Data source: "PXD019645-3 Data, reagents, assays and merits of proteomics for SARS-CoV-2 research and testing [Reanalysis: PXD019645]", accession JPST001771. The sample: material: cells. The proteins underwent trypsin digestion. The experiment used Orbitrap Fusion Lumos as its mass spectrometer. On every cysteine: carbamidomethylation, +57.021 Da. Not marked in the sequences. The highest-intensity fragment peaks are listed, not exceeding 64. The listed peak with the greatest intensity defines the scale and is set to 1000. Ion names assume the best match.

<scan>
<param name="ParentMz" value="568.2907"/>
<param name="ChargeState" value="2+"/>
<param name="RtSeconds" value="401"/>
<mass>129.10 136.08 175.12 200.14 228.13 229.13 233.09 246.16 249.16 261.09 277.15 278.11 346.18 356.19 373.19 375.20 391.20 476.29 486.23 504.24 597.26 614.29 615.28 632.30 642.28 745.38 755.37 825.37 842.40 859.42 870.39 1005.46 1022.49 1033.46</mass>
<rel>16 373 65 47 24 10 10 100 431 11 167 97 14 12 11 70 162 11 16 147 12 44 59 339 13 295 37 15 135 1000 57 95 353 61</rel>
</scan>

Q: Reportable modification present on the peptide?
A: No, none.

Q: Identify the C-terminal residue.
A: R, that is, arginine.

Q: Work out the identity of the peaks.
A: 136.08 Y immonium, 175.12 y1, 200.14 int. NL-CO, 228.13 int. NL, 229.13 y2-NH3, 246.16 y2, 249.16 a2, 277.15 b2, 278.11 int. YN, 356.19 int. NLQ, 375.20 y3, 391.20 b3, 486.23 y4-H2O, 504.24 y4, 614.29 y5-H2O, 615.28 y5-NH3, 632.30 y5, 745.38 y6, 842.40 y7-NH3, 859.42 y7, 1005.46 y8-NH3, 1022.49 y8

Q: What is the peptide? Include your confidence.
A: IYNLQEEAR, probability 99%

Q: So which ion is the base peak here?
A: The signal at m/z 859.42 is annotated y7: the last 7 residues (NLQEEAR), charge 1+.

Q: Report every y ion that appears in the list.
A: y1, y2, y3, y4, y5, y6, y7 and y8.